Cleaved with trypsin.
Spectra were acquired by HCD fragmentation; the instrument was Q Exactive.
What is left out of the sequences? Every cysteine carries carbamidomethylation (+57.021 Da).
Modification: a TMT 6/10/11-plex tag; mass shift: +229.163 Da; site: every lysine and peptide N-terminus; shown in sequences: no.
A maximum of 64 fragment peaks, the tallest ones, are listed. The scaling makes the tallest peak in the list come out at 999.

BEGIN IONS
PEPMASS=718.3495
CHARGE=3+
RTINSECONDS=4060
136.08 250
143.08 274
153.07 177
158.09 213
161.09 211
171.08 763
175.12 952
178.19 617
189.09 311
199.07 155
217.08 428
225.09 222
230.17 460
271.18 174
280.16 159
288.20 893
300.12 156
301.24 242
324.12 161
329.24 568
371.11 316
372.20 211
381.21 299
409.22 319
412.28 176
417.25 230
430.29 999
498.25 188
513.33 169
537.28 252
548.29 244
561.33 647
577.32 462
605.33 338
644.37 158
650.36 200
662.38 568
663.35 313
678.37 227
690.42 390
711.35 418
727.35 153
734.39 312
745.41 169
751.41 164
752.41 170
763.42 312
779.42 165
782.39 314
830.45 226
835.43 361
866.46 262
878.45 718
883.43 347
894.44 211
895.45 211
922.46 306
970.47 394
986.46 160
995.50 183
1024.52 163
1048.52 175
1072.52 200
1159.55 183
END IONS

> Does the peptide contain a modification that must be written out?
Yes, oxidation on M3.

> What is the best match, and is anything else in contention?
VTM[Oxidation]TTDTSTSTAYMELR (0.98)

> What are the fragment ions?
136.08 -> imm(Y), 158.09 -> y1-NH3, 175.12 -> y1, 230.17 -> tag ion, 271.18 -> y2-NH3, 288.20 -> y2, 301.24 -> a1, 329.24 -> b1, 412.28 -> b2-H2O, 417.25 -> y3, 430.29 -> b2, 513.33 -> b3-CH4SO, 548.29 -> y4, 577.32 -> b3, 678.37 -> b4, 711.35 -> y5, 779.42 -> b5, 782.39 -> y6, 830.45 -> b6-CH4SO, 883.43 -> y7, 894.44 -> b6, 895.45 -> b6 13C, 970.47 -> y8, 995.50 -> b7

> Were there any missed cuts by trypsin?
It has none.

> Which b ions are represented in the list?
b1, b2, b3, b4, b5, b6 and b7.

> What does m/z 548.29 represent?
m/z 548.29: y4, the last 4 residues (MELR), charge 1+.

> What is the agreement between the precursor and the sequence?
theoretical_mz=718.3483; error=+1.7 ppm.